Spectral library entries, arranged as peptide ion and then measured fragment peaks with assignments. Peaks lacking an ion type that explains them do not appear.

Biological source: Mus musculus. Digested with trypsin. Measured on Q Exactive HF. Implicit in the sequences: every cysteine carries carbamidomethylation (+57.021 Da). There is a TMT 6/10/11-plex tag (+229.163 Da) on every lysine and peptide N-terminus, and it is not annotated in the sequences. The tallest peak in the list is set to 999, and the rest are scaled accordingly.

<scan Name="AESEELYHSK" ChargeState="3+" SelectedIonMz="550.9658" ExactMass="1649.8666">
<m_z>102.056 110.072 136.076 225.099 230.171 273.135 273.213 291.683 300.688 301.130 301.208 376.277 430.250 445.297 463.309 517.285 582.357 600.367 618.331 646.326 747.374 763.432 775.369 860.455 888.454 1023.516 1051.522</m_z>
<ab>162 999 630 22 390 20 20 139 179 63 61 243 91 51 679 82 20 238 76 281 183 76 654 54 259 53 84</ab>
<annotation>"imm. E" "imm. H" "imm. Y" "HS internal" "intact tag" "YH-CO internal" "a1" "y3-H2O²⁺" "y3²⁺" "YH internal" "b1" "y1" "b2" "y2-H2O" "y2" "b3" "y3-H2O" "y3" "a4" "b4" "a5" "y4" "b5" "a6" "b6" "a7" "b7"</annotation>
</scan>
Confidence in the match: 99%

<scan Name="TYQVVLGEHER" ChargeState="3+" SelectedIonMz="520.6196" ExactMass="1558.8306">
<m_z>101.072 110.072 136.076 158.093 175.119 230.171 249.099 267.109 304.162 314.147 324.131 331.219 424.195 441.222 453.174 466.288 494.283 594.346 610.260 622.341 627.286 693.415 721.410 723.345 740.370 820.477 839.439</m_z>
<ab>125 199 155 48 357 161 51 94 68 54 82 171 79 186 44 65 383 153 57 999 486 122 455 53 502 112 164</ab>
<annotation>"imm. Q" "imm. H" "imm. Y" "y1-NH3" "y1" "intact tag" "EH-H2O internal" "EH internal" "y2" "y5²⁺" "GEH internal" "b1" "y3-NH3" "y3" "GEHE internal" "a2" "b2" "a3" "y5-NH3" "b3" "y5" "a4" "b4" "y6-NH3" "y6" "b5" "y7"</annotation>
</scan>
Confidence in the match: 99%

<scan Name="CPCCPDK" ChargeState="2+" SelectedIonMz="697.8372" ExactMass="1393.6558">
<m_z>230.171 362.207 376.277 390.202 418.122 588.357 748.385 779.320 807.315 1005.472 1019.395</m_z>
<ab>999 353 478 474 35 287 54 90 40 299 119</ab>
<annotation>"intact tag" "a1" "y1" "b1" "PCC internal" "y3" "y4" "a4" "b4" "y6" "b6"</annotation>
</scan>
Confidence in the match: 85%

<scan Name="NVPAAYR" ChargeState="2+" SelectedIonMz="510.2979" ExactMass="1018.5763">
<m_z>112.088 136.076 158.093 169.098 175.119 230.171 240.135 316.219 321.157 344.214 392.193 403.199 415.288 443.283 560.284 577.311 583.378 611.373 654.414 676.380 682.410</m_z>
<ab>137 836 241 113 999 937 214 141 227 754 83 75 287 580 227 413 127 456 134 162 384</ab>
<annotation>"imm. R-NH3" "imm. Y" "y1-NH3" "PA internal" "y1" "intact tag" "PAA internal" "a1" "y2-NH3" "b1" "y3-NH3" "PAAY internal" "a2" "b2" "y5-NH3" "y5" "a4" "b4" "a5" "y6" "b5"</annotation>
</scan>
Confidence in the match: 99%

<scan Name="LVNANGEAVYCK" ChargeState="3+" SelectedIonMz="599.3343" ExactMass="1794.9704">
<m_z>102.056 136.076 187.072 230.171 260.144 268.657 315.260 343.255 376.277 442.324 536.308 556.367 627.405 699.372 741.446 798.471 869.478 910.481 927.512 998.549</m_z>
<ab>353 999 228 828 51 56 99 349 619 405 998 563 317 751 127 287 79 126 456 284</ab>
<annotation>"imm. E" "imm. Y" "GE internal" "intact tag" "y2-NH3²⁺" "y2²⁺" "a1" "b1" "y1" "b2" "y2" "b3" "b4" "y3" "b5" "b6" "y5" "b7-NH3" "b7" "b8"</annotation>
</scan>
Confidence in the match: 99%